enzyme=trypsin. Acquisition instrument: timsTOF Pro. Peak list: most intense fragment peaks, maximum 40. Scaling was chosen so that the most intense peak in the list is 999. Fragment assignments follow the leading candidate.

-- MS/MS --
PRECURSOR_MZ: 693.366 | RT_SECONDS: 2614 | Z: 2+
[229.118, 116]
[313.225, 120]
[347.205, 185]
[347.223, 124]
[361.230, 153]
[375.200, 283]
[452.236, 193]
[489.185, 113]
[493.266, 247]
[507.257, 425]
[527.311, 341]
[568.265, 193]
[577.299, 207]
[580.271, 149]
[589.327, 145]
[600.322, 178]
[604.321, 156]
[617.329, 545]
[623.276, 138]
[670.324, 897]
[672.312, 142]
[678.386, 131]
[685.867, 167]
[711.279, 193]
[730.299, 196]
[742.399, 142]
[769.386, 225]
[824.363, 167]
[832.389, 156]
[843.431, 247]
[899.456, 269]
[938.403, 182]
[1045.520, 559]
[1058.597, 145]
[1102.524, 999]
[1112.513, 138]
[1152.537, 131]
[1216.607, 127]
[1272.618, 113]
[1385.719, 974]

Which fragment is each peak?
347.223	y3 +TVK
507.257	y4 +C(+57.02)
670.324	y5 +Y
769.386	y6 +V
1045.520	y8 +FE
1102.524	y9 +G
1272.618	y11 +GL
617.329	b6
1385.719	precursor
375.200	internal-GLGF

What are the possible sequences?
LGLGFEVYC(+57.02)TVK, probability 0.90

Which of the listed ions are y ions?
y3, y4, y5, y6, y8, y9 and y11.

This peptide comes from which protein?
Lrp-family transcriptional regulator (CCNA_03281, A0A0H3CCW8), residues 63 to 74.

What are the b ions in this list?
b6.